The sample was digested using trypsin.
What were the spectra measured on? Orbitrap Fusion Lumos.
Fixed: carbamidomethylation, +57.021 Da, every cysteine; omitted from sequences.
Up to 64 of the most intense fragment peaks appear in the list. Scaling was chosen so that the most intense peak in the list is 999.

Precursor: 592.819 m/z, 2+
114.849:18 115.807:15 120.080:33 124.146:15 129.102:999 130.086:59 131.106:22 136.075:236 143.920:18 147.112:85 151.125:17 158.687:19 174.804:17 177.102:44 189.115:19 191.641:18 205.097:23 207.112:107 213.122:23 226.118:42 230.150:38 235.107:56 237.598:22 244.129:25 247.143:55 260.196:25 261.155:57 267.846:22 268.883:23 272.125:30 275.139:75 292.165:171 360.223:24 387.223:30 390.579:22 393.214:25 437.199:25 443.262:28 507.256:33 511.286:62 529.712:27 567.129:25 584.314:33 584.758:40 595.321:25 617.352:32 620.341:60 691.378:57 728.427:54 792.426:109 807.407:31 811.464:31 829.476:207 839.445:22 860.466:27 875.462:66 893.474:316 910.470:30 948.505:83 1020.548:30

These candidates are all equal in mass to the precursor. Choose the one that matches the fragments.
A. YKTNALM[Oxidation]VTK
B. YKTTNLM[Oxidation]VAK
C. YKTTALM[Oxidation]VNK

Answer: C

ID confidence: very high, 99%
Peak assignments:
129.102 y1-H2O
130.086 y1-NH3
136.075 Y immonium
147.112 y1
244.129 y2-NH3
261.155 y2
275.139 b2-NH3
292.165 b2
360.223 y3
387.223 int(TTAL)
393.214 b3
443.262 y4-CH4SO
507.256 y4
511.286 y9^2
620.341 y5
691.378 y6
728.427 y7-CH4SO
792.426 y7
807.407 b7-H2O
829.476 y8-CH4SO
875.462 y8-H2O
893.474 y8